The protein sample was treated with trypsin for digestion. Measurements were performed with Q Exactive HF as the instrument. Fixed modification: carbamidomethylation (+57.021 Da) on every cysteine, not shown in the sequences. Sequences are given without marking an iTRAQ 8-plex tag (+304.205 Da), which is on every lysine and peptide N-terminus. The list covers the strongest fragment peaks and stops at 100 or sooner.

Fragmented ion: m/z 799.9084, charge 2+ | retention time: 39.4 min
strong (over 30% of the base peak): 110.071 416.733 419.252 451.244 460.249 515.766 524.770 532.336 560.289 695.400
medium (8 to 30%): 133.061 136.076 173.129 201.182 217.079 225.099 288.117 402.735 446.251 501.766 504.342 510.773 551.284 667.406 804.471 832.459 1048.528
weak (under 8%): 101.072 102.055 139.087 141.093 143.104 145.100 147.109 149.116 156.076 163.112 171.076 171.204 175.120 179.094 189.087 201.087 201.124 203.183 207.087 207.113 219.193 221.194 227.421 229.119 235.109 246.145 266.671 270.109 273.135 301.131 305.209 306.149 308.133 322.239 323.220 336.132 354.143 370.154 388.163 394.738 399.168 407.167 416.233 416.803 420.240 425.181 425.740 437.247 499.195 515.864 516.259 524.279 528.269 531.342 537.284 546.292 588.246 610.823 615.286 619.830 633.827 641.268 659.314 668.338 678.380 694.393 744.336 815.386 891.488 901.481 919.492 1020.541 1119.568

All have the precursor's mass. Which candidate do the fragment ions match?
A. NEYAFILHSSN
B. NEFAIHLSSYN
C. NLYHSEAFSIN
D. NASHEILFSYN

C; NLYHSEAFSIN. Series b and y, matched ions: 2 for A, 2 for B, 14 for C and 2 for D.

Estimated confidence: confident
What each peak is:
133.061  y(1)
246.145  y(2)
551.284  y(5)
419.252  b(1)
532.336  b(2)
695.400  b(3)
832.459  b(4)
919.492  b(5)
460.249  b(5)++
1048.528  b(6)
524.770  b(6)++
1119.568  b(7)
560.289  b(7)++
633.827  b(8)++
229.119  y(2)-NH3
678.380  b(3)-NH3
901.481  b(5)-H2O
451.244  b(5)-H2O++
515.766  b(6)-H2O++
516.259  b(6)-NH3++
668.338  b(9)-H2O++
504.342  a(2)
667.406  a(3)
1020.541  a(6)
173.129  internal SI-CO
201.087  internal EA
201.124  internal SI
207.087  internal HS-H2O
207.113  internal FS-CO
225.099  internal HS
235.109  internal FS
270.109  internal SEA-H2O
273.135  internal YH-CO
288.117  internal SEA
301.131  internal YH
388.163  internal YHS
102.055  E immonium
110.071  H immonium
136.076  Y immonium
305.209  whole tag